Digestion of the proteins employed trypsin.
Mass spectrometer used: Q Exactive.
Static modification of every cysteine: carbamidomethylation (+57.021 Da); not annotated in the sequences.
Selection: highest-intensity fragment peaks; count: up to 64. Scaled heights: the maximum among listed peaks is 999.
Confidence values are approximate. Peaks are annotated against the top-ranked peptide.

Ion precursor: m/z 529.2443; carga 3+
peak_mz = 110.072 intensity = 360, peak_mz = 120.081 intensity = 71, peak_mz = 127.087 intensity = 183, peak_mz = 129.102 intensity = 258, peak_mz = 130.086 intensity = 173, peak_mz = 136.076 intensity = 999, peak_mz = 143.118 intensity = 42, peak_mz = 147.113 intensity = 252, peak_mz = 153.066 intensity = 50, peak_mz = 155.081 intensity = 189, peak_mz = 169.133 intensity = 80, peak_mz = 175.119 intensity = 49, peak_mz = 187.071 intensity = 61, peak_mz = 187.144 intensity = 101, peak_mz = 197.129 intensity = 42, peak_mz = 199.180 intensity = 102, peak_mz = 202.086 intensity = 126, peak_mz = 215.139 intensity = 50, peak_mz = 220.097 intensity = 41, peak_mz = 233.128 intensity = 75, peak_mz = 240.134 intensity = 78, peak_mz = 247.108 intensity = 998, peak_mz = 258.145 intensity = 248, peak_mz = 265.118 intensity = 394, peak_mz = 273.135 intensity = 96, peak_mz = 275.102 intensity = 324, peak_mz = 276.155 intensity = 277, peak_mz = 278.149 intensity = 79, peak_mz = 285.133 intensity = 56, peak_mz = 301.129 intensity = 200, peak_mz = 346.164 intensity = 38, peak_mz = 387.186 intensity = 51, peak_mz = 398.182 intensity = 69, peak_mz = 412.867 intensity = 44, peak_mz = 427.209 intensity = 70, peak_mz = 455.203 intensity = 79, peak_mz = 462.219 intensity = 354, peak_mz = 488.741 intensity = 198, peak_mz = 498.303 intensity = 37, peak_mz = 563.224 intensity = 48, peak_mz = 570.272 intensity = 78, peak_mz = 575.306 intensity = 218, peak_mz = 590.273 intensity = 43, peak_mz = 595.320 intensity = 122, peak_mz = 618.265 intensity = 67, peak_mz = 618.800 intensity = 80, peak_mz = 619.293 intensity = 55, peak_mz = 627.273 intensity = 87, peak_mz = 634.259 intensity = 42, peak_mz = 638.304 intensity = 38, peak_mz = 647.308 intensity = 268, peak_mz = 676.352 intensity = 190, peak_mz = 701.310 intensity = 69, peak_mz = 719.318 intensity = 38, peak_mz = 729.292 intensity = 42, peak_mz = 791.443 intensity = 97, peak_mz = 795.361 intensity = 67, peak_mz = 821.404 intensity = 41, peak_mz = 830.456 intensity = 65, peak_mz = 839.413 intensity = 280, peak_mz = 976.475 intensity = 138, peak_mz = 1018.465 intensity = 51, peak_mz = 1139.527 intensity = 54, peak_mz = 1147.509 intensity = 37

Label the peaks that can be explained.
y1 at 147.113, y2 at 276.155, y4 at 462.219, y5 at 575.306, y6 at 676.352, y7 at 839.413, y8 at 976.475, y8++ at 488.741, y9 at 1139.527, y9++ at 570.272, y10++ at 618.800, y10+++ at 412.867, y11++ at 647.308, y1-H2O at 129.102, y1-NH3 at 130.086, y2-H2O at 258.145, y3-H2O at 387.186, y7-H2O at 821.404, y11-H2O++ at 638.304, b2-H2O at 275.102, b6-H2O at 729.292, a2 at 265.118, internal GP-CO at 127.087, internal GP at 155.081, internal GE at 187.071, internal TL-CO at 187.144, internal TL-H2O at 197.129, internal TL at 215.139, internal YH-CO at 273.135, internal YH at 301.129, internal PYH at 398.182, internal GPYH at 455.203, immonium H at 110.072, immonium Y at 136.076

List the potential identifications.
1. EYGPYHYTLGEEK - firm, 99%